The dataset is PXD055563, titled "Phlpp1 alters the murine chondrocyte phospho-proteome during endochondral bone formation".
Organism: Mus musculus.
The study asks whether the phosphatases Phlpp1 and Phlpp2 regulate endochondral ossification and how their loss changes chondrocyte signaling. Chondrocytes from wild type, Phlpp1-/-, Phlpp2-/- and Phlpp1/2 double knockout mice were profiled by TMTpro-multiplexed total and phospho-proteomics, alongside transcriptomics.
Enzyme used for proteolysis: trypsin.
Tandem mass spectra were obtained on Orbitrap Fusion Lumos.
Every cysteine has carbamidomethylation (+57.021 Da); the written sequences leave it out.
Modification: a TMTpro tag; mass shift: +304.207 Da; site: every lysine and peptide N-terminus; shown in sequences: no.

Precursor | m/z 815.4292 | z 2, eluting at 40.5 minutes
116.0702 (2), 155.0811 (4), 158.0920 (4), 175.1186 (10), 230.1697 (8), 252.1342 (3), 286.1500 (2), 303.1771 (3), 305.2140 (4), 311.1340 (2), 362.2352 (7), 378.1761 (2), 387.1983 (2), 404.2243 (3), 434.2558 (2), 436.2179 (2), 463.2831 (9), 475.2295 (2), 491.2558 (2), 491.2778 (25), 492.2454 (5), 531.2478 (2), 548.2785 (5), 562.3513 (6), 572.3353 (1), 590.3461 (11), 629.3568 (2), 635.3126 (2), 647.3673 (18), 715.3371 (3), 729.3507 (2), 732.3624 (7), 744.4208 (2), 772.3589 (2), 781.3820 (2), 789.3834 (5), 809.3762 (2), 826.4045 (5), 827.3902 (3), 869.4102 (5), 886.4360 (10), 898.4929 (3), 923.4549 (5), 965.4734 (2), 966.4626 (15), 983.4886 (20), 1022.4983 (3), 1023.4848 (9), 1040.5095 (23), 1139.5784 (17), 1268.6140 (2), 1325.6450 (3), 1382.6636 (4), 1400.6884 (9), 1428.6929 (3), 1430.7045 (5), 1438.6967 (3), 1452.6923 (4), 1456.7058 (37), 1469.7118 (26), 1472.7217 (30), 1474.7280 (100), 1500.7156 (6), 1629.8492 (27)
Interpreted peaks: 1629.85 = precursor; 491.28 = b2; 1040.51 = y12; 983.49 = y11; 647.37 = b4; 1139.58 = y13; 966.46 = y11-NH3; 590.35 = b3; 886.44 = y10; 175.12 = y1; 1023.48 = y12-NH3; 463.28 = a2; 362.24 = b1; 732.36 = y8; 562.35 = a3; 492.25 = y11 2+; 869.41 = y10-NH3; 789.38 = y9; 548.28 = y6; 158.09 = y1-NH3; 305.21 = whole tag; 155.08 = internal-GP; 303.18 = y3; 715.34 = y8-NH3; 898.49 = b7; 252.13 = internal-GPP; 404.22 = y4; 1022.50 = y12-H2O; 744.42 = b5; 629.36 = b4-H2O; 965.47 = y11-H2O; 387.20 = y4-NH3; 491.26 = y5; 531.25 = y6-NH3; 436.22 = internal-PPGPS; 635.31 = y7; 286.15 = y3-NH3; 1268.61 = y14; 772.36 = y9-NH3; 572.34 = b3-H2O
Best hit: GEVGPPGPSGSTGAR
Estimated probability: 99%
Share of listed intensity explained: 52% | Cleavages seen: 13 of 14 | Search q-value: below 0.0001 | From protein: Collagen alpha-1(II) chain (Col2a1, P28481) | Residues: 804-818 | Organism: Mus musculus | Observed mass: 1628.844 Da | Order not fixed by the main ion series: G13-A14